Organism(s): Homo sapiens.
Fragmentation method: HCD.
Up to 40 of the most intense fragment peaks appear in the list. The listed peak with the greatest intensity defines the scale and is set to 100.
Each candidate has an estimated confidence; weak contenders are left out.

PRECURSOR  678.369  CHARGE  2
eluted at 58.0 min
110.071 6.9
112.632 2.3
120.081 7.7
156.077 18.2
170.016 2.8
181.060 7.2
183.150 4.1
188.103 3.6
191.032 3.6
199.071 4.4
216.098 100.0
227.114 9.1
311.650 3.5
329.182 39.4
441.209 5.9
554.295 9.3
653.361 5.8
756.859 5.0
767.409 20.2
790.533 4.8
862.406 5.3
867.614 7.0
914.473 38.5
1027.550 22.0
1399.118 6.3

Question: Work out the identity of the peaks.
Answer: 156.077 y_1 +H, 227.114 y_2 +A, 441.209 y_4 +DV, 554.295 y_5 +L, 653.361 y_6 +V, 767.409 y_7 +N, 914.473 y_8 +F, 1027.550 y_9 +L, 216.098 b_2 +SQ, 329.182 b_3 +I, 199.071 b_2-NH3, 188.103 a_2, 110.071 H immonium, 120.081 F immonium

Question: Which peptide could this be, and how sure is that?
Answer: SQILFNVLDVAH
Confidence: 0.99